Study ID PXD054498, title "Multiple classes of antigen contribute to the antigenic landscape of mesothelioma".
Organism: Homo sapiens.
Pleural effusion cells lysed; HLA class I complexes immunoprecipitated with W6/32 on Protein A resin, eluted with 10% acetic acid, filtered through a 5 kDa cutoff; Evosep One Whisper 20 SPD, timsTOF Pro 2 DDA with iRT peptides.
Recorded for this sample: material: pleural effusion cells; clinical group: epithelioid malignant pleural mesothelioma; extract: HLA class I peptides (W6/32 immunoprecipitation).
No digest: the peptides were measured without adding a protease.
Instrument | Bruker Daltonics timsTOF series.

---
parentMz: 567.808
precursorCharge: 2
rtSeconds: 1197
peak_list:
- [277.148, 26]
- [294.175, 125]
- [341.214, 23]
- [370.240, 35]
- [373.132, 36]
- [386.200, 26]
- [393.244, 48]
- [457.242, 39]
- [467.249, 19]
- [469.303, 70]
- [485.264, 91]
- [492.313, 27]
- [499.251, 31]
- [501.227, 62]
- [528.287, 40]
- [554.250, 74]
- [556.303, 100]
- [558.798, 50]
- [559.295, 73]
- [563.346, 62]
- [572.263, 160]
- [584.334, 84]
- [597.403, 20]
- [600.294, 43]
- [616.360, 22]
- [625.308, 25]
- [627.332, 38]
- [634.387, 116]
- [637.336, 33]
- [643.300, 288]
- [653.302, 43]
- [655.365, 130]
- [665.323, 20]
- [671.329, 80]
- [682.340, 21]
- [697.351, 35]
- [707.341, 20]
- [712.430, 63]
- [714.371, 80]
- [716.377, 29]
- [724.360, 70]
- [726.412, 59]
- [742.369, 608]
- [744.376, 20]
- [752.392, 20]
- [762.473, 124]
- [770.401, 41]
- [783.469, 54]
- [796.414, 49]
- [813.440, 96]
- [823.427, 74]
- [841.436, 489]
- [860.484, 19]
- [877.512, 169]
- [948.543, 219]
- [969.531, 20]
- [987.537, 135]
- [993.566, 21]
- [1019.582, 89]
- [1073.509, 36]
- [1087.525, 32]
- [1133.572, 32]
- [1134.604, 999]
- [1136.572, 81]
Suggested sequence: DAADKAAVVKF, probability 0.99
Mods: none | Chemical formula: C51H83N13O16 | Share of listed intensity explained: 73% | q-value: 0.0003 | Protein: Heterogeneous nuclear ribonucleoprotein A0 (HNRNPA0, Q13151) | Taxon: Homo sapiens | Precursor neutral mass: 1133.601 Da | Order not fixed by the main ion series: none
Ion assignments: 277.148 y(2)-NH3 | 294.175 y(2) | 341.214 int(AAVV) | 370.240 int(KAAV) | 373.132 b(4) | 386.200 int(AADK) | 393.244 y(3) | 485.264 b(10) 2+ | 492.313 y(4) | 501.227 b(5) | 554.250 b(6)-H2O | 558.798 p-H2O 2+ | 559.295 p-NH3 2+ | 563.346 y(5) | 572.263 b(6) | 634.387 y(6) | 643.300 b(7) | 714.371 a(8) | 724.360 b(8)-H2O | 742.369 b(8) | 762.473 y(7) | 813.440 a(9) | 823.427 b(9)-H2O | 841.436 b(9) | 860.484 y(8)-NH3 | 877.512 y(8) | 948.543 y(9) | 969.531 b(10) | 1019.582 y(10) | 1134.604 p